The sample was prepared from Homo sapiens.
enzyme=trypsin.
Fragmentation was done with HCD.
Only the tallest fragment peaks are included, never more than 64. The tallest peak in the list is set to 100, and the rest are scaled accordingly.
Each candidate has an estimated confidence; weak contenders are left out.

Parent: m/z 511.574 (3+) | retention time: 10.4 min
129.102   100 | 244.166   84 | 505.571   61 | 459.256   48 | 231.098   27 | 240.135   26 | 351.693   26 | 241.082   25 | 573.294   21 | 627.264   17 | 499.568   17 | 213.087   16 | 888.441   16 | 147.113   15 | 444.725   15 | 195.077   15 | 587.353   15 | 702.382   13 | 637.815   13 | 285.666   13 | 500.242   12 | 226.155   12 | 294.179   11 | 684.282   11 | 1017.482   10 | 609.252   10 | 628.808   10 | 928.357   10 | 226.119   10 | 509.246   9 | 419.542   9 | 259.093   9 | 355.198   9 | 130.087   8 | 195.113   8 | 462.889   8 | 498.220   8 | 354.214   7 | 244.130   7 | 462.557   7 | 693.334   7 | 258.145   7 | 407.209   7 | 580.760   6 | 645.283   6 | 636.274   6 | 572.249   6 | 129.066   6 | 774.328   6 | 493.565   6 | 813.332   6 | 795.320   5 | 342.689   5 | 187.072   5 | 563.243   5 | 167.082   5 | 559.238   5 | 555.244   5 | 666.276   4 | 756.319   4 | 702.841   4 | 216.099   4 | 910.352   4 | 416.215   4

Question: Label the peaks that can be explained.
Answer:
y1-H2O 129.102
y1-NH3 130.087
y1 147.113
internal EG 187.072
internal SQ 216.099
internal QP 226.119
y2-H2O 226.155
a2 231.098
internal EK-H2O 240.135
b2-H2O 241.082
internal DK 244.130
y2 244.166
internal EK 258.145
b2 259.093
y5-NH3++ 285.666
y5++ 294.179
y6-H2O++ 342.689
y6++ 351.693
y3-H2O 354.214
y3-NH3 355.198
y7-H2O++ 407.209
y7++ 416.215
y8++ 444.725
y4 459.256
b4-H2O 498.220
y9-H2O++ 500.242
precursor-H2O+++ 505.571
y9++ 509.246
b10-H2O++ 572.249
y10++ 573.294
y5 587.353
b5-H2O 627.264
y11-H2O++ 628.808
b11-H2O++ 636.274
y11++ 637.815
b6-H2O 684.282
y12-H2O++ 693.334
y6 702.382
b7-H2O 813.332
y8 888.441
b8-H2O 928.357
y9 1017.482

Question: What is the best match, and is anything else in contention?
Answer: EEEKEGEDKSQPK
Confidence: 99%

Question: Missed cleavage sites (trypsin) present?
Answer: 2, namely after K4 and K9.

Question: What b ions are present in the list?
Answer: b2.